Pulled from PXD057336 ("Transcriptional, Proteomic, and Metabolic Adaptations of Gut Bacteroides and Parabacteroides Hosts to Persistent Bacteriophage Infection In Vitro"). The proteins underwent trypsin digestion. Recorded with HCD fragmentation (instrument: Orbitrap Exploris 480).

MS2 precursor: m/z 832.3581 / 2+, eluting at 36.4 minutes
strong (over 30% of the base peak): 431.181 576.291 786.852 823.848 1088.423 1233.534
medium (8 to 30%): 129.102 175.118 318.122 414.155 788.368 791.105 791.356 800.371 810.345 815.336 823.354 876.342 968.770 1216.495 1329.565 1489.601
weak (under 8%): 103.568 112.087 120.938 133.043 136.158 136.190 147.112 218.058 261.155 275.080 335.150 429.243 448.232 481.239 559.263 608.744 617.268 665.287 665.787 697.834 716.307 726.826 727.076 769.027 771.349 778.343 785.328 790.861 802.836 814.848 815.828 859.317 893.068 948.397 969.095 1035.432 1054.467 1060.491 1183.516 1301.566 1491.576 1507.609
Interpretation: C[+57.0215]GGRPTSC[+57.0215]PDQLC[+57.0215]R, high
Modifications: carbamidomethylation on C1, carbamidomethylation on C8 and carbamidomethylation on C13
Monoisotopic mass: 1662.7025 Da
Backbone bonds with an ion: 10 of 13
Neutral mass: 1662.702 Da
Residues whose order the peaks leave open: C1-G2, P5-T6, P9-D10
Peak annotations: imm R-NH3 112.087, a1 133.043, y1 175.118, b2 218.058, b3 275.080, y2-NH3 318.122, y2 335.150, b4-NH3 414.155, b4 431.181, y3 448.232, y4-NH3 559.263, y4 576.291, b11^2 608.744, y10^2 617.268, b12^2 665.287, b12^2+i 665.787, b7 716.307, y6-NH3 771.349, y6 788.368, p-H2O^2 823.354, p-NH3^2 823.848, b8-NH3 859.317, b8 876.342, y7 948.397, y8 1035.432, b10 1088.423, y10 1233.534, a12 1301.566, b12 1329.565, b13 1489.601